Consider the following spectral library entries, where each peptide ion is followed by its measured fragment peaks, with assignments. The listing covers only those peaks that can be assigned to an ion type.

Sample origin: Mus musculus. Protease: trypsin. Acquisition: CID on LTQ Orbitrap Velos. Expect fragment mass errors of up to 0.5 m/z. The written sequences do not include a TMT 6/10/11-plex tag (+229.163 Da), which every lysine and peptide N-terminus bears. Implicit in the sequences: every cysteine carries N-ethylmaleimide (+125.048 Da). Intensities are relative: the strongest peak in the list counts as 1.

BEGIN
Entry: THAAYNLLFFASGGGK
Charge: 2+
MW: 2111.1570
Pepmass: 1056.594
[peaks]
1573.8=0.194 [y13]
1502.7=0.181 [y12]
1407.6=0.124 [b10]
1339.8=0.261 [y11]
1260.6=0.359 [b9]
1225.7=0.191 [y10]
1114.6=0.473 [b8+i]
1113.6=0.774 [b8]
1112.6=0.372 [y9]
1047.9=0.233 [prec-H2O²⁺]
1001.5=0.449 [b7+i]
1000.5=1.000 [b7]
999.6=0.619 [y8]
982.5=0.151 [b7-H2O or y8-NH3]
891.8=0.205 [y15²⁺]
887.4=0.229 [b6]
852.5=0.485 [y7]
774.4=0.169 [b5+i]
773.4=0.271 [b5]
706.4=0.179 [y6+i]
705.3=0.535 [y6]
635.4=0.137 [y5+i]
634.4=0.360 [y5]
610.3=0.252 [b4]
547.4=0.177 [y4]
540.3=0.125 [b3+i]
539.4=0.280 [b3]
468.3=0.169 [b2]
END
Estimated confidence: 99%